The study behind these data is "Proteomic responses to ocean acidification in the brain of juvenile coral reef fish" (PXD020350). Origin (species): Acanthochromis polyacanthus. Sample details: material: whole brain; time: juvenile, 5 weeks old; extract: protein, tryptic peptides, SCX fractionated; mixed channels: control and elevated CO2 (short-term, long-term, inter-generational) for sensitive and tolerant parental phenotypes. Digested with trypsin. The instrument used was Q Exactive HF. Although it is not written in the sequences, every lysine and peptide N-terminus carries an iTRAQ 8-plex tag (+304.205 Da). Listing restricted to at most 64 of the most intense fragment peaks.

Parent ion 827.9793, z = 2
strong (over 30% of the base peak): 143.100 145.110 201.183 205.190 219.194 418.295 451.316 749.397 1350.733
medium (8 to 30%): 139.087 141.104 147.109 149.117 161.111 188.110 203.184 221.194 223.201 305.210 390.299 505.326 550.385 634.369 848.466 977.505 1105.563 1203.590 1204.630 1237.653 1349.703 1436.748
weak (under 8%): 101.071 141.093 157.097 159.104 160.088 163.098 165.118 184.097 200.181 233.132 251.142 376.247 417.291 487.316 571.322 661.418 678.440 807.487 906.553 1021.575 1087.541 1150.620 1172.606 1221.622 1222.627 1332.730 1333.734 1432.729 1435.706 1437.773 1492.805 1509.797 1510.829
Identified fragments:
| m/z | ion |
|---|---|
| 418.295 | b1 |
| 451.316 | y1 |
| 749.397 | b4 |
| 305.210 | whole tag |
| 1105.563 | b7 |
| 848.466 | b5 |
| 977.505 | b6 |
| 1237.653 | y8 |
| 1204.630 | b8 |
| 550.385 | y2 |
| 390.299 | a1 |
| 634.369 | b3 |
| 505.326 | b2 |
| 906.553 | y5 |
| 678.440 | y3 |
| 807.487 | y4 |
| 487.316 | b2-H2O |
| 101.071 | Q immonium |
| 661.418 | y3-NH3 |
| 1021.575 | y6 |
| 1150.620 | y7 |
Peptide call: LSEDVEQVK (secure)
Modifications: only the fixed ones
Elemental formula: C58[13C]14H123N17[15N]2O24
Calculated mass: 1653.9399 Da
Mass error: +2.5 ppm
From protein: Syntaxin-1B (A0A3Q1HTA1)
Measured neutral mass: 1653.944 Da
Order not shown by the fragments: none